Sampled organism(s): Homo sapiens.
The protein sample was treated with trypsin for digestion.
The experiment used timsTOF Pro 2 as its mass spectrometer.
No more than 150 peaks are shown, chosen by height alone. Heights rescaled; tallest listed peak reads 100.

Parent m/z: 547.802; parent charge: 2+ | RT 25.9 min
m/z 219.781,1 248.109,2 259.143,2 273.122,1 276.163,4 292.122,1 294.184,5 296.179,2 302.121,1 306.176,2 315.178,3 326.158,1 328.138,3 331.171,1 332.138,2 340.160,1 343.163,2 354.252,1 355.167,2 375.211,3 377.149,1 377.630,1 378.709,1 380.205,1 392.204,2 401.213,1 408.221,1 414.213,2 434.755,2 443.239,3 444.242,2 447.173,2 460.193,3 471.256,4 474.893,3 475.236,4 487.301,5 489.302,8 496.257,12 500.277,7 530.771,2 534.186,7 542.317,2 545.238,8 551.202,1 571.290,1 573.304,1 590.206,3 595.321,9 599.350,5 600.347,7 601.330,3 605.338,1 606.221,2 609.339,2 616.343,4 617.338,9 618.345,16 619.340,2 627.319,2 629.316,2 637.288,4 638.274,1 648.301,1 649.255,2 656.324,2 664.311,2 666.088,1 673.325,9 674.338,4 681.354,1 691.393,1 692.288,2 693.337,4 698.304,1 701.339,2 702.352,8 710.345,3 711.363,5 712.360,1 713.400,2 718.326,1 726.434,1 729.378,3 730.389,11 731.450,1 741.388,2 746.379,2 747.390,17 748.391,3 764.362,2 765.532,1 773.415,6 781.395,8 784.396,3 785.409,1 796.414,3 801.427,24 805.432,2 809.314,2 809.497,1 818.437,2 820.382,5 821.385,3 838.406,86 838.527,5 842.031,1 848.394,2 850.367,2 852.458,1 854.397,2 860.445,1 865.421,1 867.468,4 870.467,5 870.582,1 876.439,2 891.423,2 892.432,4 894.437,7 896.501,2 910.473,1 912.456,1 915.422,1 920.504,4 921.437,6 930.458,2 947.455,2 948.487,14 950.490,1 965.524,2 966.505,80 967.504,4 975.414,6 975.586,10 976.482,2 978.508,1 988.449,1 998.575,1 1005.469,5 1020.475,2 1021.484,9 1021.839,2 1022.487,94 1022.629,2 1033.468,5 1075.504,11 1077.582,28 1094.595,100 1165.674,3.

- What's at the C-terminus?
  That is lysine (K).

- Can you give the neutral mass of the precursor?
  Mass (neutral) 1093.589 Da, computed as (m/z − 1.00728) × 2.

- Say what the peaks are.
  294.184 → y2
496.257 → y3
595.321 → y4
710.345 → y5
781.395 → y6
838.406 → y7
966.505 → y8
500.277 → b5
599.350 → b6
801.427 → b7
401.213 → b7++
948.487 → b8
693.337 → y5-NH3
764.362 → y6-NH3
820.382 → y7-H2O
475.236 → y8-NH3++
784.396 → b7-NH3
392.204 → b7-H2O++
1094.595 → prec
343.163 → int(GADV)
821.385 → y7-H2O isotope
967.504 → y8 isotope

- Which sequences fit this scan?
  {"KKGADVW[+15.9949]FK": "90%"}

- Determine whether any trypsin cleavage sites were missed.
  2 missed, following K1 and K2.

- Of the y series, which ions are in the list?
  y2, y3, y4, y5, y6, y7 and y8.

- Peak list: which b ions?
  b5, b6, b7 and b8.